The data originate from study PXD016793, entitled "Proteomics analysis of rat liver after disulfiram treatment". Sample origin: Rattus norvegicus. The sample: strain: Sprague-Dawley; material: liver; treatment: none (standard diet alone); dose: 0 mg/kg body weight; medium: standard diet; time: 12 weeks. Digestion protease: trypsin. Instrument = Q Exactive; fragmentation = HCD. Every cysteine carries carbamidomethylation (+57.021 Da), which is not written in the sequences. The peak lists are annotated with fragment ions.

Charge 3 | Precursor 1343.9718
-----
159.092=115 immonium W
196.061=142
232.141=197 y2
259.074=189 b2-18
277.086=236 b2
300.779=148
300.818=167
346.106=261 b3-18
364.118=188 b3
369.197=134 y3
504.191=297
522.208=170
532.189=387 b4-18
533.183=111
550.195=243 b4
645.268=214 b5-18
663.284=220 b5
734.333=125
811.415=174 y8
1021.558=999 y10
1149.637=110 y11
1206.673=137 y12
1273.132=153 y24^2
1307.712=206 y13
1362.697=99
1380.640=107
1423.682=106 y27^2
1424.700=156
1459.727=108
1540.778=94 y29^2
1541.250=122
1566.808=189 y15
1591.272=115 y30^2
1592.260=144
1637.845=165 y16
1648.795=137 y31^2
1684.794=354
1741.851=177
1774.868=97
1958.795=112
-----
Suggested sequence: EM(ox)SWIADTYASTIGHYDINAHACVTGKPISQGGIHGR
Match confidence: near certain
Chemical formula: C174H265N51O56S2 | Intensity explained: 65% | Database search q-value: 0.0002 | Neutral mass: 4028.894 Da